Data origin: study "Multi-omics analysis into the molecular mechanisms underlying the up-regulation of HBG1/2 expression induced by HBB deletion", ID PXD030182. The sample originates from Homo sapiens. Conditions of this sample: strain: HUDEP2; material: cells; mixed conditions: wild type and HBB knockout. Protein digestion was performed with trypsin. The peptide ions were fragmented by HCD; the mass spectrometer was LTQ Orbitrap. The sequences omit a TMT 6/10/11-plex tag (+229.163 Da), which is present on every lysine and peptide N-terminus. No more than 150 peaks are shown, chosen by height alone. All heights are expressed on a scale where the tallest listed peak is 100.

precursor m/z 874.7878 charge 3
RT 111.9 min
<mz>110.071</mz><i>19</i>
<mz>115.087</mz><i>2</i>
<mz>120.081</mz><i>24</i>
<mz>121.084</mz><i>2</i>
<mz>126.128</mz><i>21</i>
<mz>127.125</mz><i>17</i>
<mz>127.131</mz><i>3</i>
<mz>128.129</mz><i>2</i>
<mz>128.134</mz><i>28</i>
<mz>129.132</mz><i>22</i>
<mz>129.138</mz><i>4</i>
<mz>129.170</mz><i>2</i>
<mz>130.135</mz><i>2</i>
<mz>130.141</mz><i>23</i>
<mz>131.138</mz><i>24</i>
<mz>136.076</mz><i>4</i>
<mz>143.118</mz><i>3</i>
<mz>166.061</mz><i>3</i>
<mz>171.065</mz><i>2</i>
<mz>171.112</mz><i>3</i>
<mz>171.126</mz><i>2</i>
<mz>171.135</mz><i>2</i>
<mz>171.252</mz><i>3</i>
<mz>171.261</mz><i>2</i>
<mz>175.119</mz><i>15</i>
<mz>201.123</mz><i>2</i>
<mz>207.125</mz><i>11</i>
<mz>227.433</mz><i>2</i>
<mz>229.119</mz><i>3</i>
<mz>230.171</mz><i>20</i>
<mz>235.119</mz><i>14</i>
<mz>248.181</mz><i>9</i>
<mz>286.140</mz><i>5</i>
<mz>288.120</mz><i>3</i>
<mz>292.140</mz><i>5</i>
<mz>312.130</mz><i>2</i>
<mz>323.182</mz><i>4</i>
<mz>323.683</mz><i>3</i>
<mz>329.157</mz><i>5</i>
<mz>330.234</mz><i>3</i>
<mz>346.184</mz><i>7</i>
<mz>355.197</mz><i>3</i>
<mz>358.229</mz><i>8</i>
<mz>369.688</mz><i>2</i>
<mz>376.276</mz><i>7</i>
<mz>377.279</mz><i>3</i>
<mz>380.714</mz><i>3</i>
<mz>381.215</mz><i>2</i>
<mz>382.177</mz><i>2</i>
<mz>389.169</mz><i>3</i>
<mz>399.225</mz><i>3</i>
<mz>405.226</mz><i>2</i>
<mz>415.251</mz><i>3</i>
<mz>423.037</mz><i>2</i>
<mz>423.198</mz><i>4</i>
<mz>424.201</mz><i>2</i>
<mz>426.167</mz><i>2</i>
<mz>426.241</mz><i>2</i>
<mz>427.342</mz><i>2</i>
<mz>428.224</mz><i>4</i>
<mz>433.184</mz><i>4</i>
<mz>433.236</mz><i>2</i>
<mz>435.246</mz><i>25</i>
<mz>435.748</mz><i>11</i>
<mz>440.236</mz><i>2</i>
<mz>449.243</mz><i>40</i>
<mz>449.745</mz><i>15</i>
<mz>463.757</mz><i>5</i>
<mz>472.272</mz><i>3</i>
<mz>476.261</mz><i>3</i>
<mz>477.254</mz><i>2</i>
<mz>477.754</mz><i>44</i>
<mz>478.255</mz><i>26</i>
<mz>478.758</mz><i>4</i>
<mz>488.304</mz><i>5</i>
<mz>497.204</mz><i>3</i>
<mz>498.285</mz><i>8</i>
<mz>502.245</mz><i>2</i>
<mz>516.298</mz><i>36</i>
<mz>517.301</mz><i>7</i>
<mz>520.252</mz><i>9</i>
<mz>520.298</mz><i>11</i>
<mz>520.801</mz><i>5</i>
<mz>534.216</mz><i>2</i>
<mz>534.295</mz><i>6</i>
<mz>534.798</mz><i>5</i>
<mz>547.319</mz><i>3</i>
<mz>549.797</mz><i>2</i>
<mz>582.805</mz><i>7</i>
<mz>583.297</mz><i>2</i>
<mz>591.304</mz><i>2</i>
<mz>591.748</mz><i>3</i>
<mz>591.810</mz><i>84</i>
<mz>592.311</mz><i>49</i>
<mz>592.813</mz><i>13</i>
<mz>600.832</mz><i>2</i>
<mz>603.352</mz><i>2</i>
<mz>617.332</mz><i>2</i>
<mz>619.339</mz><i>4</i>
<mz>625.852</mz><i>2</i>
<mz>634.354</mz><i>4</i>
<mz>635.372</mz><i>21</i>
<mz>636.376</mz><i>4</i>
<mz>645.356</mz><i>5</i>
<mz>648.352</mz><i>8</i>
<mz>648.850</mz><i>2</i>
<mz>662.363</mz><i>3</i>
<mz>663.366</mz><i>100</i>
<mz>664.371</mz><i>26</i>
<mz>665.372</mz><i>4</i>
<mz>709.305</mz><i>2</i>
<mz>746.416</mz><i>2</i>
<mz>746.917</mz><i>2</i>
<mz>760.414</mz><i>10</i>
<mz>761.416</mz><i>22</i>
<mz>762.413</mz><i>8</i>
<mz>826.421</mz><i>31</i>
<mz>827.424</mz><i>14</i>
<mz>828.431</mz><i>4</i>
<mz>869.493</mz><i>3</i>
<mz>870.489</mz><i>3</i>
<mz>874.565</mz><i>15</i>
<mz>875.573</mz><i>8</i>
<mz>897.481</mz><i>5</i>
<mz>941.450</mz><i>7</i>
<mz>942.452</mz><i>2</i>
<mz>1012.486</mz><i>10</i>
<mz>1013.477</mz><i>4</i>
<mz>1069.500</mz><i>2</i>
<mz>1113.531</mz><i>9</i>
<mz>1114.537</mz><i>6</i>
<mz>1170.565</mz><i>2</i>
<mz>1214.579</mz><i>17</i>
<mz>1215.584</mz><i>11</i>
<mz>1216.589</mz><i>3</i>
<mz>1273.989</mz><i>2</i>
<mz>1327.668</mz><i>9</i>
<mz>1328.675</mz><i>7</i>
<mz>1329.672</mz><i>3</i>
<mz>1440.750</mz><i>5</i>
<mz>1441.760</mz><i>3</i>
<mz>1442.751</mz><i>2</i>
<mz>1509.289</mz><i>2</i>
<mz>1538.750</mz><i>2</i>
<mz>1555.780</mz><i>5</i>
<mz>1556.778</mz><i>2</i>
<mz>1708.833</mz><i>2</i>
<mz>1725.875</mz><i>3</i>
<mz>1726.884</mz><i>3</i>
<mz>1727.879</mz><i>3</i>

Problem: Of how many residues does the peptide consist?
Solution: Length: 22 residues.

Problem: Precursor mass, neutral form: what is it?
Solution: Applying (m/z − 1.00728) × 3 yields 2621.342 Da.

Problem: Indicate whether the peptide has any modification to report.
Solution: No, none to report.

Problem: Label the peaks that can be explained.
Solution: 110.071 [immonium H], 120.081 [immonium F], 121.084 [immonium F+i], 126.128 [reporter ion], 127.125 [reporter ion], 127.131 [reporter ion], 128.129 [reporter ion], 128.134 [reporter ion], 129.132 [reporter ion], 129.138 [reporter ion], 130.135 [reporter ion], 130.141 [reporter ion], 131.138 [reporter ion], 136.076 [immonium Y], 143.118 [int. GI-CO], 171.112 [int. GI], 175.119 [y1], 201.123 [int. ID-CO], 207.125 [int. PH-CO], 229.119 [int. ID], 230.171 [cleaved tag], 235.119 [int. PH], 286.140 [int. GID], 288.120 [int. TAD], 292.140 [int. PHG], 329.157 [y3-NH3], 330.234 [a1], 346.184 [y3], 358.229 [b1], 382.177 [int. YFA], 389.169 [int. TTAD], 399.225 [int. GIDI], 405.226 [int. PHGI], 415.251 [b2], 423.198 [int. HGID], 424.201 [int. HGID+i], 426.167 [int. DYF], 428.224 [y4-NH3], 440.236 [b6-H2O(2+)], 449.243 [b6(2+)], 449.745 [b6(2+)+i], 477.754 [b7(2+)], 478.255 [b7(2+)+i], 478.758 [b7(2+)+2i], 488.304 [a3], 497.204 [int. ADYF], 498.285 [b3-H2O], 516.298 [b3], 517.301 [b3+i], 520.252 [int. PHGID], 534.295 [b8(2+)], 534.798 [b8(2+)+i], 582.805 [b9-H2O(2+)], 583.297 [b9-NH3(2+)], 591.810 [b9(2+)], 592.311 [b9(2+)+i], 592.813 [b9(2+)+2i], 635.372 [a4], 636.376 [a4+i], 645.356 [b4-H2O], 648.352 [b10(2+)], 648.850 [b10(2+)+i], 663.366 [b4], 664.371 [b4+i], 665.372 [b4+2i], 746.416 [b12-H2O(2+)], 746.917 [b12-H2O(2+)+i], 760.414 [b5], 826.421 [y7], 827.424 [y7+i], 828.431 [y7+2i], 897.481 [b6], 941.450 [y8], 942.452 [y8+i], 1012.486 [y9], 1113.531 [y10], 1114.537 [y10+i], 1214.579 [y11], 1215.584 [y11+i], 1216.589 [y11+2i], 1327.668 [y12], 1328.675 [y12+i], 1329.672 [y12+2i], 1440.750 [y13], 1441.760 [y13+i], 1442.751 [y13+2i], 1538.750 [y14-NH3], 1555.780 [y14], 1556.778 [y14+i], 1725.875 [y16], 1726.884 [y16+i], 1727.879 [y16+2i]

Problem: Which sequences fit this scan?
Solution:
1. QGTFPHGIDILTTADYFAVGNR [fairly confident]
2. QGTFPHGIDILTTADFYAVGNR [doubtful]
3. QGTFPHGIDILTTADYAFVGNR [doubtful]
Two adjacent residues could be the other way round.

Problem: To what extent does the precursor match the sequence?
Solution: The theoretical value, m/z 874.7886, yields a relative error of -1.0 ppm.

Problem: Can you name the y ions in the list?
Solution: y1, y3, y7, y8, y9, y10, y11, y12, y13, y14 and y16.

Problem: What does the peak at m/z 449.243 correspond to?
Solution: Identity of m/z 449.243: b6(2+) - the first 6 residues (QGTFPH), charge 2+.